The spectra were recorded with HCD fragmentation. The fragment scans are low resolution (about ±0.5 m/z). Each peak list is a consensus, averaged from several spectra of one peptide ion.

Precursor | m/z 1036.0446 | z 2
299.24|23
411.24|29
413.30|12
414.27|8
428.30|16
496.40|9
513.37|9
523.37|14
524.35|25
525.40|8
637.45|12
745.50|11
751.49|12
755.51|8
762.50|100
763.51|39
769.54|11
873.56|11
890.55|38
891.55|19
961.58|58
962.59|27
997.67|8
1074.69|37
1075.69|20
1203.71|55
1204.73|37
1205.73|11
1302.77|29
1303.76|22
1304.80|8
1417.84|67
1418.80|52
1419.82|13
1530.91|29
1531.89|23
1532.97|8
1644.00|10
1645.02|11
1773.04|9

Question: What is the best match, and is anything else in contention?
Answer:
  QAVELIDVEIAQPFSQQR 99%

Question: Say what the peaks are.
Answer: y6 = 762.50; y7 +Q = 890.55; y8 +A = 961.58; y9 +I = 1074.69; y10 +E = 1203.71; y11 +V = 1302.77; y12 +D = 1417.84; y13 +I = 1530.91; y14 +L = 1644.00; y15 +E = 1773.04; b3 +QAV = 299.24; b4 +E = 428.30; b7 +LID = 769.54; b9 +VE = 997.67; y3-H2O = 413.30; y6-NH3 = 745.50; y7-NH3 = 873.56; b4-NH3 = 411.24; b5-H2O = 523.37; b5-NH3 = 524.35; b6-NH3 = 637.45; b7-H2O = 751.49; a5 = 513.37; b5-NH3 isotope = 525.40; y6 isotope = 763.51; y7 isotope = 891.55; y8 isotope = 962.59; y9 isotope = 1075.69; y10 isotope = 1204.73; y11 isotope = 1303.76; y12 isotope = 1418.80; y13 isotope = 1531.89; y14 isotope = 1645.02

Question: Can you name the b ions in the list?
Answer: b3, b4, b7 and b9.

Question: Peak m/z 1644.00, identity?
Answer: The peak at m/z 1644.00 belongs to y14, i.e. the last 14 residues (LIDVEIAQPFSQQR), charge 1+.

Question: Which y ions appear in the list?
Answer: y6, y7, y8, y9, y10, y11, y12, y13, y14 and y15.

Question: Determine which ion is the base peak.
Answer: That peak, m/z 762.50, is y6: the last 6 residues (PFSQQR), charge 1+.